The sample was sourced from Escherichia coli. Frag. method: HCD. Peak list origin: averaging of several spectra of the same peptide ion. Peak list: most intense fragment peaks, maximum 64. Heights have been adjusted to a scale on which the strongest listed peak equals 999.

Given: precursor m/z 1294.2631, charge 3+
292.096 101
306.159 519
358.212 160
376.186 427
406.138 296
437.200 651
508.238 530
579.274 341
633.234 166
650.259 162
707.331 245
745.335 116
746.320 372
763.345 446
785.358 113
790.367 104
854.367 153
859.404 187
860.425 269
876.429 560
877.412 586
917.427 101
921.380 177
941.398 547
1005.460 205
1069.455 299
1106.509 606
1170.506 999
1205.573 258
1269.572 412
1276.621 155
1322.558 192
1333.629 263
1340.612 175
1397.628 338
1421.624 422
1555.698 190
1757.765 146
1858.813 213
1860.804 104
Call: SGM(ox)NPFLLDSEDVFIDLLTDSGTGAVTQSM(ox)QAAMMR
Assignment confidence: near certain
Other candidates: none close
Molecular formula: C163H262N42O59S4
Theoretical neutral mass: 3879.7675 Da
Explained intensity: 94%
Backbone bonds with an ion: 22 of 35
Taxon: Escherichia coli
Explained peaks: 292.096 b3, 306.159 y2, 358.212 internal-PFL, 376.186 internal-FID, 406.138 b4, 437.200 y3, 508.238 y4, 579.274 y5, 633.234 b6-NH3, 650.259 b6, 707.331 y6, 745.335 b7-H2O, 746.320 b7-NH3, 763.345 b7, 790.367 y7-CH4SO, 854.367 y7, 859.404 b8-NH3, 876.429 b8, 877.412 y8-CH4SO, 941.398 y8, 1005.460 y9-CH4SO, 1069.455 y9, 1106.509 y10-CH4SO, 1170.506 y10, 1205.573 y11-CH4SO, 1269.572 y11, 1276.621 y12-CH4SO, 1322.558 b12, 1333.629 y13-CH4SO, 1340.612 y12, 1397.628 y13, 1421.624 b13, 1555.698 y15, 1757.765 y17, 1858.813 y18